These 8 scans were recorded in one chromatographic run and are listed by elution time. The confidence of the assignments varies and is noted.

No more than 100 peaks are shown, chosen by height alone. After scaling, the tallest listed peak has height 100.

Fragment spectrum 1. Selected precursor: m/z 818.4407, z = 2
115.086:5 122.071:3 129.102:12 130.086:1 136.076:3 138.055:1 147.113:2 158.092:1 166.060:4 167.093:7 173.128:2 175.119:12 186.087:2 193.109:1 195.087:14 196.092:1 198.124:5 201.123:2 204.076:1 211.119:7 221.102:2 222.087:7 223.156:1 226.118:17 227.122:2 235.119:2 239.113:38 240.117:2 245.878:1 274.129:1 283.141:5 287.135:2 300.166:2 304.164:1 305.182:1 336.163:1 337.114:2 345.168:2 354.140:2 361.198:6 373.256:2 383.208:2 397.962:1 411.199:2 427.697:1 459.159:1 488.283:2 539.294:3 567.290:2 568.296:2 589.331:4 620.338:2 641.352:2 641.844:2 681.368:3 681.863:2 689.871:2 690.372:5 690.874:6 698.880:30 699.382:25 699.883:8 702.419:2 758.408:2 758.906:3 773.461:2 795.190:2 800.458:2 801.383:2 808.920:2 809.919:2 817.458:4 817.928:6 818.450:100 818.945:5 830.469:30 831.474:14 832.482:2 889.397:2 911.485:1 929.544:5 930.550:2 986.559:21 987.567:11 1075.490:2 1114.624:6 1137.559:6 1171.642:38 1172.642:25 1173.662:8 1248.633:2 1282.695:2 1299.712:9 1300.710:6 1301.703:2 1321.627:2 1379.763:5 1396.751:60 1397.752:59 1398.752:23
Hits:
  THPQGQGVGALTALER at M+1	firm, 99%
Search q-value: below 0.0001 | Residues the ladder does not order: T1-H2, A13-L14
Fragment matches: 175.119: y1; 304.164: y2; 488.283: y4; 589.331: y5; 702.419: y6; 773.461: y7; 830.469: y8; 929.544: y9; 986.559: y10; 1114.624: y11; 1171.642: y12; 1299.712: y13; 1396.751: y14; 698.880: y14(2+); 239.113: b2; 336.163: b3; 158.092: y1-NH3; 287.135: y2-NH3; 1282.695: y13-NH3; 641.352: y13-H2O(2+); 641.844: y13-NH3(2+); 689.871: y14-H2O(2+); 690.372: y14-NH3(2+); 758.408: y15-H2O(2+); 758.906: y15-NH3(2+); 221.102: b2-H2O; 211.119: a2; 808.920: precursor-H2O(2+); 186.087: int QG; 198.124: int PQ-CO; 226.118: int PQ; 235.119: int HP; 283.141: int PQG; 411.199: int PQGQ; 567.290: int PQGQGV; 227.122: int PQ iso1; 240.117: b2 iso1; 568.296: int PQGQGV iso1; 690.874: y14-NH3(2+) iso1; 699.382: y14(2+) iso1; 699.883: y14(2+) iso2; 831.474: y8 iso1; 832.482: y8 iso2; 930.550: y9 iso1; 987.567: y10 iso1; 1172.642: y12 iso1; 1300.710: y13 iso1; 1301.703: y13 iso2; 1397.752: y14 iso1; 1398.752: y14 iso2

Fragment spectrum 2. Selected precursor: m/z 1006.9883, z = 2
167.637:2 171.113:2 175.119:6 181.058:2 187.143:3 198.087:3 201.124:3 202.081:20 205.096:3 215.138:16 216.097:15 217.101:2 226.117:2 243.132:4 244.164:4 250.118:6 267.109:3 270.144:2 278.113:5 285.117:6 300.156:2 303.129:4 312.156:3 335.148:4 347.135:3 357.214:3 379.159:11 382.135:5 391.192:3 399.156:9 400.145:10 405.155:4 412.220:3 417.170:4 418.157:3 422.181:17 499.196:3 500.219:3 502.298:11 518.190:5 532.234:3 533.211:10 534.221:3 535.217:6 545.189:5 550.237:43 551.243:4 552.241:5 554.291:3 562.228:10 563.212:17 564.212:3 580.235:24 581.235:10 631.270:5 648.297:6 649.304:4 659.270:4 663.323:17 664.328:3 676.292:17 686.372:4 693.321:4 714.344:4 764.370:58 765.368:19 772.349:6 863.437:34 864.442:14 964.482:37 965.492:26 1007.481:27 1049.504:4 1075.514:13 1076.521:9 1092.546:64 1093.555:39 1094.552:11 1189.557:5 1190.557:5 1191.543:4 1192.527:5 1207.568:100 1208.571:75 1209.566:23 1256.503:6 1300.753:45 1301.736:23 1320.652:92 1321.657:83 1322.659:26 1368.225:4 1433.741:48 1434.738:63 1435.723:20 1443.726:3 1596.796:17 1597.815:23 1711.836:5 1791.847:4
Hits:
  SNTNYLLDQTVTVQSC[+71.0371]R	fair, 70%
Fragment matches: 175.119: y1; 663.323: y5; 764.370: y6; 863.437: y7; 964.482: y8; 1092.546: y9; 1207.568: y10; 1320.652: y11; 1433.741: y12; 1596.796: y13; 202.081: b2; 303.129: b3; 417.170: b4; 580.235: b5; 693.321: b6; 1075.514: y9-NH3; 1189.557: y10-H2O; 285.117: b3-H2O; 399.156: b4-H2O; 400.145: b4-NH3; 562.228: b5-H2O; 563.212: b5-NH3; 676.292: b6-NH3; 552.241: a5; 198.087: int NT-H2O; 201.124: int TV; 216.097: int NT; 250.118: int NY-CO; 278.113: int NY; 379.159: int TNY; 217.101: int NT iso1; 564.212: b5-NH3 iso1; 581.235: b5 iso1; 664.328: y5 iso1; 765.368: y6 iso1; 864.442: y7 iso1; 965.492: y8 iso1; 1076.521: y9-NH3 iso1; 1093.555: y9 iso1; 1094.552: y9 iso2; 1190.557: y10-H2O iso1; 1208.571: y10 iso1; 1209.566: y10 iso2; 1321.657: y11 iso1; 1322.659: y11 iso2; 1434.738: y12 iso1

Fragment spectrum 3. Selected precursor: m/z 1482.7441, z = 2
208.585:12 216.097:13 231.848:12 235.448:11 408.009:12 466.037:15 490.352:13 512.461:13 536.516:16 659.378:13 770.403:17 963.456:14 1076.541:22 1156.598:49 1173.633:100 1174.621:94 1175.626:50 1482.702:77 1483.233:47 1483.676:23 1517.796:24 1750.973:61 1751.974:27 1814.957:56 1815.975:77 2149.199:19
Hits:
  SQVFSTAADNQPTVTIQVLEGERPM[+15.9949]TK at M+1	tentative, 55%
Fragment matches: 963.456: y8; 1076.541: y9; 1517.796: y13; 1814.957: y16; 216.097: b2; 1750.973: y16-CH4SO; 1751.974: y16-CH4SO iso1; 1815.975: y16 iso1

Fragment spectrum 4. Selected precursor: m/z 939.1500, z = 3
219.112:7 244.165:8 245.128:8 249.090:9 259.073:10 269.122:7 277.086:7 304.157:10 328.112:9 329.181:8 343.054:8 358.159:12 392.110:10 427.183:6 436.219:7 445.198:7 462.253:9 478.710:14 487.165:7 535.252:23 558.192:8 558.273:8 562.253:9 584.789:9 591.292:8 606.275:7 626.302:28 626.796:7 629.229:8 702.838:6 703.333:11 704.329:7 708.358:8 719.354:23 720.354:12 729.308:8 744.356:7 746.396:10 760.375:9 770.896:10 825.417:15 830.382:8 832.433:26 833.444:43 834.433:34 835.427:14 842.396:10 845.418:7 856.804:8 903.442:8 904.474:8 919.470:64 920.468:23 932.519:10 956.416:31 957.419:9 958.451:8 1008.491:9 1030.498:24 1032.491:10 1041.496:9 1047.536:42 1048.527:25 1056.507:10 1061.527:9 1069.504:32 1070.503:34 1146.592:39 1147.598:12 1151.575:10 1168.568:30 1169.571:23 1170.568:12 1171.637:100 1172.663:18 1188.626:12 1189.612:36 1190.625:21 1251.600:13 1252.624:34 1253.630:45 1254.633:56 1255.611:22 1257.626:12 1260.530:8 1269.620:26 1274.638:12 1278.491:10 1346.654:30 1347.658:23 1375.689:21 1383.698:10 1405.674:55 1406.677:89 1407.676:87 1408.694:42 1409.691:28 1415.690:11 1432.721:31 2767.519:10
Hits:
  KHANFENDLVTLGTQVQSIQEESVK at M+1	firm, 99%
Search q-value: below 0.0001 | Residues the ladder does not order: K1-D8, E22-K25
Fragment matches: 462.253: y4; 591.292: y5; 719.354: y6; 832.433: y7; 919.470: y8; 1047.536: y9; 1146.592: y10; 1274.638: y11; 1375.689: y12; 1432.721: y13; 956.416: b8; 478.710: b8(2+); 1069.504: b9; 535.252: b9(2+); 1168.568: b10; 584.789: b10(2+); 1269.620: b11; 770.896: b14(2+); 1030.498: y9-NH3; 1257.626: y11-NH3; 1415.690: y13-NH3; 708.358: y13-NH3(2+); 1251.600: b11-H2O; 626.302: b11-H2O(2+); 329.181: int TQV; 720.354: y6 iso1; 833.444: y7 iso1; 920.468: y8 iso1; 957.419: b8 iso1; 1070.503: b9 iso1; 1147.598: y10 iso1; 1169.571: b10 iso1; 1170.568: b10 iso2

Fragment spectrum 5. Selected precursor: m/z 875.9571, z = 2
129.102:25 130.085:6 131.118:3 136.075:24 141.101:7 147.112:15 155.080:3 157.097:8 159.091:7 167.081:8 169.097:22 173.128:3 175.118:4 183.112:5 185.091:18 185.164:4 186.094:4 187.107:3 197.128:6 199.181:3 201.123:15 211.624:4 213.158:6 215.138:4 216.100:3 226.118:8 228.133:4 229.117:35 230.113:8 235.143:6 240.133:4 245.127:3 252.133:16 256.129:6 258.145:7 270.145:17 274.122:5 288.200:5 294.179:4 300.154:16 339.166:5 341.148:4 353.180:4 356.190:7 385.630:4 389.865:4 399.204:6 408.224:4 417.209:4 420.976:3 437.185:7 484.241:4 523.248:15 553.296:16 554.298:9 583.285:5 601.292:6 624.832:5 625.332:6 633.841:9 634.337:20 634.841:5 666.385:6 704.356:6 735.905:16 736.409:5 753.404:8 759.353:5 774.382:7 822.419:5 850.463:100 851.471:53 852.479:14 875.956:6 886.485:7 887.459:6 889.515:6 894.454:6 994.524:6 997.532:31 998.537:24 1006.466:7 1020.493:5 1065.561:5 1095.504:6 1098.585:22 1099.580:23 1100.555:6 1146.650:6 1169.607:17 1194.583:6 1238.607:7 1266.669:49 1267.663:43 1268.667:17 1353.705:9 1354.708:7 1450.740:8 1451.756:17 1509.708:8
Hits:
  IDAPSPATFPSIGSYVK at M+1	firm, 99%
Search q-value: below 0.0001 | Residues the ladder does not order: I1-D2, G13-V16
Fragment matches: 147.112: y1; 553.296: y5; 666.385: y6; 753.404: y7; 850.463: y8; 997.532: y9; 1098.585: y10; 1169.607: y11; 1266.669: y12; 633.841: y12(2+); 1353.705: y13; 1450.740: y14; 229.117: b2; 300.154: b3; 484.241: b5; 129.102: y1-H2O; 130.085: y1-NH3; 624.832: y12-H2O(2+); 625.332: y12-NH3(2+); 201.123: a2; 141.101: int AP-CO; 157.097: int PS-CO; 167.081: int PS-H2O; 169.097: int AP; 185.091: int PS; 240.133: int SIG-H2O; 245.127: int FP; 252.133: int PAT-H2O; 256.129: int APS; 258.145: int SIG; 270.145: int PAT; 353.180: int APSP; 417.209: int PATF; 601.292: int PSPATF; 136.075: imm(Y); 186.094: int PS iso1; 554.298: y5 iso1; 634.337: y12(2+) iso1; 634.841: y12(2+) iso2; 851.471: y8 iso1; 852.479: y8 iso2; 998.537: y9 iso1; 1099.580: y10 iso1; 1267.663: y12 iso1; 1268.667: y12 iso2; 1354.708: y13 iso1

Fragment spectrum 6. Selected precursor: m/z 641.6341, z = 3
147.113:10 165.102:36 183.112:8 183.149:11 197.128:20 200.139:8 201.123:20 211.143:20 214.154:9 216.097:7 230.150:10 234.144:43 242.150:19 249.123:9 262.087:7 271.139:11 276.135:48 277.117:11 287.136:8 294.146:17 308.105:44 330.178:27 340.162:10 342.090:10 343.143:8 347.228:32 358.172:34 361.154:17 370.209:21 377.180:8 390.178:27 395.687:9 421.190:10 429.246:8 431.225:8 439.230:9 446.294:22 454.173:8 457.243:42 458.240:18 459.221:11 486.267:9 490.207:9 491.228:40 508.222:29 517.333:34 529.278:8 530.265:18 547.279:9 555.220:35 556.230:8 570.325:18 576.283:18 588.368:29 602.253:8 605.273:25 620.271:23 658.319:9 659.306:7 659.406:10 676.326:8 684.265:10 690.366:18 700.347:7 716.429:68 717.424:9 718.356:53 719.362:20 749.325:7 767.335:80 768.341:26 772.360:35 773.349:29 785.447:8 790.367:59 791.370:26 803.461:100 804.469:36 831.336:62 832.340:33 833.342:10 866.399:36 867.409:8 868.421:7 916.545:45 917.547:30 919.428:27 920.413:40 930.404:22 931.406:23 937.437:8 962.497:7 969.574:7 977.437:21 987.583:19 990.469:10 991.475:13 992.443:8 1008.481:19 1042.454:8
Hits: unknown

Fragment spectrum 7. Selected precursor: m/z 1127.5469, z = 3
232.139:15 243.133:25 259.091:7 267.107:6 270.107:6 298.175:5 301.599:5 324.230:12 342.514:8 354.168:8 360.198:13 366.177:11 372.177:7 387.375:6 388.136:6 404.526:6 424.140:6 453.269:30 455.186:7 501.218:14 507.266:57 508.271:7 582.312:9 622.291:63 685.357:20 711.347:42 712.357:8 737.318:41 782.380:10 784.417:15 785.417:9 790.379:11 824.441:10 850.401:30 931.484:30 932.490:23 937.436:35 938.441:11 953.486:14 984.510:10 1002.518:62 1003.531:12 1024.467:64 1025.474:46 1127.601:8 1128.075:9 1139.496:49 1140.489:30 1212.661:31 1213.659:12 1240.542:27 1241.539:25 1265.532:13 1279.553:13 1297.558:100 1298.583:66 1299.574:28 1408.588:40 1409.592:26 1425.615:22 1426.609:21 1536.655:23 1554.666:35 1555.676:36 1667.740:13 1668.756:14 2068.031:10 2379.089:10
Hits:
  LVAGSGAEVFAPILEEEIEQGTDSSLDDFQGR at M+1	firm, 99%
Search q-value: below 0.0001 | Residues the ladder does not order: L1-E8, P12-I13, L14-E17, G31-R32
Fragment matches: 232.139: y2; 360.198: y3; 507.266: y4; 622.291: y5; 737.318: y6; 850.401: y7; 937.436: y8; 1024.467: y9; 1139.496: y10; 1240.542: y11; 1297.558: y12; 1425.615: y13; 1554.666: y14; 1667.740: y15; 1298.583: y23(2+); 685.357: b8; 784.417: b9; 931.484: b10; 1002.518: b11; 1212.661: b13; 1279.553: y12-H2O; 1408.588: y13-NH3; 1536.655: y14-H2O; 984.510: b11-H2O; 243.133: int LE; 259.091: int EE; 324.230: int PIL; 372.177: int LEE; 388.136: int EEE; 453.269: int PILE; 501.218: int LEEE; 582.312: int PILEE; 508.271: y4 iso1; 785.417: b9 iso1; 932.490: b10 iso1; 938.441: y8 iso1; 1025.474: y9 iso1; 1140.489: y10 iso1; 1213.659: b13 iso1; 1241.539: y11 iso1; 1409.592: y13-NH3 iso1; 1426.609: y13 iso1; 1555.676: y14 iso1; 1668.756: y15 iso1

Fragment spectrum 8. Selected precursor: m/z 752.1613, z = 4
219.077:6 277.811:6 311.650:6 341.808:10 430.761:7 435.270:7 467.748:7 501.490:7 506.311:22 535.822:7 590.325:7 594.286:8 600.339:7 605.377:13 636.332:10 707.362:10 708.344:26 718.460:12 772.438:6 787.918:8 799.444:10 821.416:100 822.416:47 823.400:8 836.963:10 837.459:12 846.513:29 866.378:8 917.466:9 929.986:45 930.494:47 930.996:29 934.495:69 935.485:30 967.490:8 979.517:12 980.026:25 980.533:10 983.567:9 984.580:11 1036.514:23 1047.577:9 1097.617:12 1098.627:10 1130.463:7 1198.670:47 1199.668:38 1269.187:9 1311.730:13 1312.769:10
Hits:
  IPPGAEAANILVGEVDFLTNHQIVAFIR at M+1	firm, 99%
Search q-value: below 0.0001 | Residues the ladder does not order: I1-A7, G13-E14, V15-F17, F26-R28
Fragment matches: 435.270: y3; 506.311: y4; 605.377: y5; 718.460: y6; 846.513: y7; 983.567: y8; 1097.617: y9; 1198.670: y10; 1311.730: y11; 836.963: y14(2+); 929.986: y16(2+); 979.517: y17(2+); 636.332: b7; 707.362: b8; 821.416: b9; 934.495: b10; 1047.577: b11; 917.466: b10-NH3; 822.416: b9 iso1; 837.459: y14(2+) iso1; 930.494: y16(2+) iso1; 930.996: y16(2+) iso2; 980.026: y17(2+) iso1; 980.533: y17(2+) iso2; 1098.627: y9 iso1; 1199.668: y10 iso1

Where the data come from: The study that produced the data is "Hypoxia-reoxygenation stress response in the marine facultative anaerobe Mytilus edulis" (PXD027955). The sample under study is from Mytilus edulis. The study tests how isolated mitochondria of the blue mussel respond to acute hypoxia-reoxygenation stress (10 min anoxia then 15 min reoxygenation) compared with normoxic controls. Enriched mitochondrial phosphoproteins were analysed by label-free LC-MS/MS in five biological replicates per condition. The sample: material: digestive gland mitochondria; extract: phosphoprotein enrichment; treatment: hypoxia-reoxygenation (10 min anoxia, 15 min reoxygenation). For digestion, trypsin was used. These spectra were measured on Q Exactive.